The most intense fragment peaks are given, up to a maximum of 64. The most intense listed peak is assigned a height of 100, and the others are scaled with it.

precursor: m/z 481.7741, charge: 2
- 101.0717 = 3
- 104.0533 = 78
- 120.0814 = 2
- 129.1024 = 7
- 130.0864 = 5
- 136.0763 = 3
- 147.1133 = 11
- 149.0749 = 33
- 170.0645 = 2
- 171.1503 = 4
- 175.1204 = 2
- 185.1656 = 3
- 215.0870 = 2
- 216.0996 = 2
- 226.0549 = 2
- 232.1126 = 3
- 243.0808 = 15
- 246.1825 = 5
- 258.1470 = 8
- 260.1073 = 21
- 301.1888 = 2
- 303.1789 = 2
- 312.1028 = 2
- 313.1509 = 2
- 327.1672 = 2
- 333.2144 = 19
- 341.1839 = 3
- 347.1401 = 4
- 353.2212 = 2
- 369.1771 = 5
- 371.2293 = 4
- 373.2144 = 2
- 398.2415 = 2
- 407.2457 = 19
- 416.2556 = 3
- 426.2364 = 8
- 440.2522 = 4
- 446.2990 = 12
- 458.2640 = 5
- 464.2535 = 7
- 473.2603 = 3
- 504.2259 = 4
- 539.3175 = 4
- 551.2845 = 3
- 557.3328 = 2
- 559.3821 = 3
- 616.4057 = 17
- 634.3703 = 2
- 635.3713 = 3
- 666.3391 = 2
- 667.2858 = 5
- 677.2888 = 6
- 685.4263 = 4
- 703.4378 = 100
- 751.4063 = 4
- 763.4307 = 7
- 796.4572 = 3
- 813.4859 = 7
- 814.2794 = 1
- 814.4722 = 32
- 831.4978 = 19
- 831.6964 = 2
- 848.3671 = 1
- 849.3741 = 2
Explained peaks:
* 147.1133 = y1+
* 246.1825 = y2+
* 333.2144 = y3+
* 446.2990 = y4+
* 559.3821 = y5+
* 616.4057 = y6+
* 703.4378 = y7+
* 831.4978 = y8+
* 416.2556 = y8++
* 260.1073 = b2+
* 347.1401 = b3+
* 129.1024 = y1-H2O+
* 130.0864 = y1-NH3+
* 685.4263 = y7-H2O+
* 813.4859 = y8-H2O+
* 814.4722 = y8-NH3+
* 407.2457 = y8-H2O++
* 243.0808 = b2-NH3+
* 232.1126 = a2+
* 473.2603 = parent-NH3++
* 216.0996 = internal QS
* 258.1470 = internal SGL
* 371.2293 = internal SGLL
* 101.0717 = Q immonium
* 104.0533 = M immonium
What it could be:
1) MQSGLLSVK | 99%
Modifications: none | Monoisotopic mass: 961.5267 Da | Precursor mass error: +7.3 ppm | Bonds covered: 8 of 8 | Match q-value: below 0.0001 | Organism: Nitratidesulfovibrio vulgaris | Neutral mass: 961.534 Da

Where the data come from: The study covers Nitratidesulfovibrio vulgaris str. Hildenborough and Methanococcus maripaludis S2. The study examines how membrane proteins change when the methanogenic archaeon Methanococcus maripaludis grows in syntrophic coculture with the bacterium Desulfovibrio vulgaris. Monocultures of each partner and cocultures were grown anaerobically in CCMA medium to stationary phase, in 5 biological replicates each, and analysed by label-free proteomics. Conditions of this sample: material: whole cells; medium: CCMA medium, anaerobic, 37 °C; time: stationary phase. Protein cleavage by trypsin. Recorded with HCD fragmentation (instrument: Orbitrap Exploris 480).